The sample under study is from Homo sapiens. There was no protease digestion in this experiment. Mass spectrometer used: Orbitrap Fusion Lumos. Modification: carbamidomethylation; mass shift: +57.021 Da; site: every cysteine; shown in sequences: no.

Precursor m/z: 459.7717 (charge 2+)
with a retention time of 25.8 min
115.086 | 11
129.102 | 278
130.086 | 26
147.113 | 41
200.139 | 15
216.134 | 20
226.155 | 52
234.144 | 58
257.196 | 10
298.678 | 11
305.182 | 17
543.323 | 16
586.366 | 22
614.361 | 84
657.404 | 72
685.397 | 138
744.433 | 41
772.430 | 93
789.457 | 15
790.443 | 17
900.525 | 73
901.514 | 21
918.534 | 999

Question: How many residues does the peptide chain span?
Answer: 9 amino acid residues.

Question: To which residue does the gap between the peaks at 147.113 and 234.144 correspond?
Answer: A residue mass of 87.032, that of serine (S), matches the observed gap of 87.031.

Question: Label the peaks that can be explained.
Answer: 147.113 y1 | 234.144 y2 | 305.182 y3 | 543.323 b5 | 614.361 b6 | 685.397 b7 | 772.430 b8 | 129.102 y1-H2O | 130.086 y1-NH3 | 216.134 y2-H2O | 298.678 b6-H2O 2+ | 586.366 a6 | 657.404 a7 | 744.433 a8 | 918.534 parent

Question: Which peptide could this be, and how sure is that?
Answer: RISVSAASK, firm

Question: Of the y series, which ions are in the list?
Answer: y1, y2 and y3.